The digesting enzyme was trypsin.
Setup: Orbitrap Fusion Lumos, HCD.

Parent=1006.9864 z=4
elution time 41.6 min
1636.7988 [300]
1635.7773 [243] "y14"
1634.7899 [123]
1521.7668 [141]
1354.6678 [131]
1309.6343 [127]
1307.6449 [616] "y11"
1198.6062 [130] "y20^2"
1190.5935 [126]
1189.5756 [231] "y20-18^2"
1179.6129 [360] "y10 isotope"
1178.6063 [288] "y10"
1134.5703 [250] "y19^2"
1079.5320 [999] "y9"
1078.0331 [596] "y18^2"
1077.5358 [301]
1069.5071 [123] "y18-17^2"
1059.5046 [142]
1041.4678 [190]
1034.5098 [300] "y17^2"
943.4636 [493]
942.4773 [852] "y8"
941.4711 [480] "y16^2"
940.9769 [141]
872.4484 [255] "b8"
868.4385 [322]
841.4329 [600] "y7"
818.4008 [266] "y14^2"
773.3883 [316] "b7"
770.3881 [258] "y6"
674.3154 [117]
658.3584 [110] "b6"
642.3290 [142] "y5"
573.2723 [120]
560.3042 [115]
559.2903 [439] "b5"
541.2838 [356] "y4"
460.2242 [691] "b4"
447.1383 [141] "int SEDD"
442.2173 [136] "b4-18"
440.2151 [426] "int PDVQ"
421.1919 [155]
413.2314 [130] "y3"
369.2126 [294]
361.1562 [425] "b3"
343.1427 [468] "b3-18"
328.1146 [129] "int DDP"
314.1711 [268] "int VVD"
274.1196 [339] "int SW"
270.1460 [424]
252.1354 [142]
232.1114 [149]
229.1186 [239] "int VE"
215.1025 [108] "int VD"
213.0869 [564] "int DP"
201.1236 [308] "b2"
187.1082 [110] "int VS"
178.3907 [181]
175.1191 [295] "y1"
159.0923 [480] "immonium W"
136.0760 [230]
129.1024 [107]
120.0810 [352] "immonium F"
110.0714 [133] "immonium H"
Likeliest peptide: VTC[Carbamidomethyl]VVVDVSEDDPDVQISWFVN[Deamidated]NVEVHTAQTQTHR
Confidence: 50%
Could also be: VTC[Carbamidomethyl]VVVDVSEDDPDVQISWFVNN[Deamidated]VEVHTAQTQTHR (45%)
Observed mass: 4023.916 Da